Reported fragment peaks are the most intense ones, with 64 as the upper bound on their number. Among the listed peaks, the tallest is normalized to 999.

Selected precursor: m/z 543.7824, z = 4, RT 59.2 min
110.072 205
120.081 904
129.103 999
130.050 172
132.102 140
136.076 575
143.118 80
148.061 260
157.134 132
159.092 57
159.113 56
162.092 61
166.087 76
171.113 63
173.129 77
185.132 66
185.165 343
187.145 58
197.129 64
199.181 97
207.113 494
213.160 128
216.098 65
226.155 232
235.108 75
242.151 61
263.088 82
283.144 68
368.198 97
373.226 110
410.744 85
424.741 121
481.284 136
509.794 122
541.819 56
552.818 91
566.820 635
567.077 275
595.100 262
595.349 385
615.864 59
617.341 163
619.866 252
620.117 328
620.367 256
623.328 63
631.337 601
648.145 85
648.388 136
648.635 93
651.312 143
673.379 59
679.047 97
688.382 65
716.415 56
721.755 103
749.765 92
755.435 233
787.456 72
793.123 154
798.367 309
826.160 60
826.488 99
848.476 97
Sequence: AGVDHRVILGNELPKFYDE (confidence 99%)
PTMs: none; Monoisotopic mass: 2171.1011 Da; Matched intensity: 39%; Species: Homo sapiens; Measured neutral mass: 2171.100 Da
Peak labels:
148.06,y1
263.09,y2
798.37,y6
368.20,b7^2+
848.48,b8
424.74,b8^2+
481.28,b9^2+
509.79,b10^2+
566.82,b11^2+
631.34,b12^2+
130.05,y1-H2O
373.23,internal PKF
651.31,internal PKFYD
110.07,H immonium
120.08,F immonium
136.08,Y immonium

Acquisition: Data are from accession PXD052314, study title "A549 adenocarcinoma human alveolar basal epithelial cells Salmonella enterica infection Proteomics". Species in the dataset: Escherichia coli and Homo sapiens. The study asks whether proteasome-derived peptides act as antimicrobial defense peptides and how proteasome composition changes during bacterial infection. A549 lung epithelial cells were infected with Salmonella enterica for 1 or 4 hours in triplicate and analysed by whole-cell shotgun proteomics, peptidomics of proteasome-derived peptides (MAPP) and proteasome pull-down proteomics. Recorded for this sample: strain: A549; material: cells. No protease digestion was performed before the peptides were measured. The mass spectrometer used was Orbitrap Exploris 480, with HCD as the fragmentation method.